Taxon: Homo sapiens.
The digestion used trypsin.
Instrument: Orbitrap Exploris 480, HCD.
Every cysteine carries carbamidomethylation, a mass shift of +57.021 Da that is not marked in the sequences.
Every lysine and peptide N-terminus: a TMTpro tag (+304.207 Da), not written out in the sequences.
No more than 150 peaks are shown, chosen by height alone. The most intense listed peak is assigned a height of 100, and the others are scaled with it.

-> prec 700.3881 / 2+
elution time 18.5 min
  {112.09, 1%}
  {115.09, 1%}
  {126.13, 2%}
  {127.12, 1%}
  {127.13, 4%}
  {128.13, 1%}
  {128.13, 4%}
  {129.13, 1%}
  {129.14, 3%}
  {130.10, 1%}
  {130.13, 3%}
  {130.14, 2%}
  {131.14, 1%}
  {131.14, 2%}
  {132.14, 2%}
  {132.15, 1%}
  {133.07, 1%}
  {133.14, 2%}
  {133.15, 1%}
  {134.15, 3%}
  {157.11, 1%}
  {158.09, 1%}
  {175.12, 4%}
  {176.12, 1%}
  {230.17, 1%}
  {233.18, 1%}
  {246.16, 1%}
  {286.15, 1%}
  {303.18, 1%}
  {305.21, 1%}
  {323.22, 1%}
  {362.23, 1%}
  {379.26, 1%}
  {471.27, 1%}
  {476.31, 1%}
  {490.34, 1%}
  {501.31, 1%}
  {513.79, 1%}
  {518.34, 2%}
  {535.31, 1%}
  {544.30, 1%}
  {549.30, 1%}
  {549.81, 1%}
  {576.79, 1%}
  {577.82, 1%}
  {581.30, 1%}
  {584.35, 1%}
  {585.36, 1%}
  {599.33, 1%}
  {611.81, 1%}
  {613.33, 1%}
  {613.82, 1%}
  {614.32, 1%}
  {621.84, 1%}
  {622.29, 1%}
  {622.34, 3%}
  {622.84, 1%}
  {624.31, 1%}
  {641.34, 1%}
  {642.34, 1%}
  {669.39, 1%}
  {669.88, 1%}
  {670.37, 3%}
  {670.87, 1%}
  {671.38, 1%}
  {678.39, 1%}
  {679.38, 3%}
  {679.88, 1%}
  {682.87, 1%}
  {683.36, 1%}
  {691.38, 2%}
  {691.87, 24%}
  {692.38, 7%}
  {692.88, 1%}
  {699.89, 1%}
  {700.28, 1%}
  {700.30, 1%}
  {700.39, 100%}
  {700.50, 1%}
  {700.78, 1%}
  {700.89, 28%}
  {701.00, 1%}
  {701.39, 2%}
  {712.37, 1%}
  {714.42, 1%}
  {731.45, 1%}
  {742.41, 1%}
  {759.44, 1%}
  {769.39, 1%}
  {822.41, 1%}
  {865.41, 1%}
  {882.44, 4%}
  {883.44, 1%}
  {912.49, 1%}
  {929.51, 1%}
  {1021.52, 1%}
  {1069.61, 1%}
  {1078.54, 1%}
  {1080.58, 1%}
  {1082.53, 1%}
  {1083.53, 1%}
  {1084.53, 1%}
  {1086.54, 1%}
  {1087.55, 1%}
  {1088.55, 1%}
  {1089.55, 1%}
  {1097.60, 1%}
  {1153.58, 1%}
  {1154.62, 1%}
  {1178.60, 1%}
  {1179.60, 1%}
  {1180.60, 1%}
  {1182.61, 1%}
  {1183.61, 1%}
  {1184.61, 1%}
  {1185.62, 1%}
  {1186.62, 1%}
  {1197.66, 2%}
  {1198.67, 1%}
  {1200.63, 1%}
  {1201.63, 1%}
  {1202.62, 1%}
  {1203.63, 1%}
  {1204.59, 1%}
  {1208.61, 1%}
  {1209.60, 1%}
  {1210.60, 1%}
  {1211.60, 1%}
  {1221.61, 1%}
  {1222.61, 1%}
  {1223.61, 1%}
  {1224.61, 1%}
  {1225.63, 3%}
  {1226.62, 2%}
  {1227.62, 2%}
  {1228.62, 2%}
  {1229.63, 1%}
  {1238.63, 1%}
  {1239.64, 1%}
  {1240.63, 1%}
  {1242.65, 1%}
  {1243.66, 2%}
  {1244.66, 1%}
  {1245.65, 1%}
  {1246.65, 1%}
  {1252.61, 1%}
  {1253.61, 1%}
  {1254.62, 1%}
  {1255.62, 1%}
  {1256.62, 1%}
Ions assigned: {"700.39": "p++", "700.89": "p++ 13C", "691.87": "p-NH3++", "692.38": "p-NH3++ 13C", "128.13": "tag reporter", "882.44": "y10", "175.12": "y1", "127.13": "tag reporter", "129.14": "tag reporter", "130.13": "tag reporter", "134.15": "tag reporter", "126.13": "tag reporter", "130.14": "tag reporter", "691.38": "p-H2O++", "133.14": "tag reporter", "131.14": "tag reporter", "132.14": "tag reporter", "701.39": "p++ 13C2", "518.34": "b2", "129.13": "tag reporter", "133.15": "tag reporter", "128.13": "tag reporter", "742.41": "b5-NH3", "127.12": "tag reporter", "641.34": "y7", "132.15": "tag reporter", "131.14": "tag reporter", "883.44": "y10 13C", "624.31": "y7-NH3", "577.82": "b10++", "613.33": "b11++", "501.31": "b2-NH3", "692.88": "p-NH3++ 13C2", "112.09": "immonium R-NH3", "929.51": "b7", "912.49": "b7-NH3", "158.09": "y1-NH3", "731.45": "a5", "157.11": "y1-H2O", "1154.62": "b10", "759.44": "b5", "471.27": "y5", "1069.61": "a9", "712.37": "y8", "865.41": "y10-NH3", "1097.60": "b9", "769.39": "y9", "305.21": "tag ion", "549.30": "b9++", "362.23": "b1", "303.18": "y3", "246.16": "y2", "1080.58": "b9-NH3", "286.15": "y3-NH3", "176.12": "y1 13C", "549.81": "b9++ 13C", "642.34": "y7 13C", "490.34": "a2", "1021.52": "y11-NH3", "513.79": "b8++"}
Ranking:
#1 GRP[+15.9949]GAP[+15.9949]GPAGAR - 0.75
Observed mass: 1398.762 Da